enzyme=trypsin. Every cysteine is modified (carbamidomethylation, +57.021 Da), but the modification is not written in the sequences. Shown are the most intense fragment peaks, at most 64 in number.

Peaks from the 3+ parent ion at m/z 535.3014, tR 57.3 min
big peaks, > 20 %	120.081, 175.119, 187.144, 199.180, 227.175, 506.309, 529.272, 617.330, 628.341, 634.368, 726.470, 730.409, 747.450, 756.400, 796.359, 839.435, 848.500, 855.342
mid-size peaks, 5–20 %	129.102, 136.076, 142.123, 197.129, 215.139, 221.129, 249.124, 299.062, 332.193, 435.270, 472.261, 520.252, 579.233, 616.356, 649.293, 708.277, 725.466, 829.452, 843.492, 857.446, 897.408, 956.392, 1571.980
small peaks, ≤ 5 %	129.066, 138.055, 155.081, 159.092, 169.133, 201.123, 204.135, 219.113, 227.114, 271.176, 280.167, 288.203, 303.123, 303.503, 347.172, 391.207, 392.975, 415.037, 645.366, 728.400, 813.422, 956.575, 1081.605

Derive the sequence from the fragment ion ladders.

Precursor record: m/z 535.3014 | charge 3+ | neutral mass 1602.882 Da.

y ladder, read from the C-terminal end, beginning with water plus a proton (19.018):
y1 175.119: +156.101 = R
y2 288.203: +113.084 = L/I
y3 435.270: +147.067 = F
y4 506.309: +71.039 = A
y5 634.368: +128.059 = Q
y6 747.450: +113.082 = L/I
y7 848.500: +101.050 = T
Gap from the last y ion to MH+: 755.39 = an unread stretch

b ladder from the N-terminus, baseline proton = 1.007:
b ion 529.272: +528.265 = an unread stretch
b ion 628.341: +99.069 = V
b ion 756.400: +128.059 = Q
b ion 857.446: +101.046 = T

These steps get as far as <gap 528.265>VQTLQAFLR, leaving the gaps open. Each L may be isoleucine.

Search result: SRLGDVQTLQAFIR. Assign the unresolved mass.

Gap 528.265 -> SRLGD (528.266)
Its calculated mass is 1602.884 Da, and the precursor gives 1602.882.

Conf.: 0.99
Marked peaks: 529.272 -> b5; 634.368 -> y5; 120.081 -> F immonium; 175.119 -> y1; 628.341 -> b6; 506.309 -> y4; 848.500 -> y7; 747.450 -> y6; 756.400 -> b7; 187.144 -> internal TL-CO; 839.435 -> b8-H2O; 829.452 -> a8; 435.270 -> y3; 857.446 -> b8; 215.139 -> internal TL; 197.129 -> internal TL-H2O; 728.400 -> a7; 347.172 -> internal QAF; 288.203 -> y2; 227.114 -> b2-NH3; 271.176 -> y2-NH3; 219.113 -> internal AF
Probably co-isolated: ILILGLDGAGK [z=2] - 204.135 -> y2; 227.175 -> b2; 332.193 -> y4; 730.409 -> y8; 843.492 -> y9; 956.575 -> y10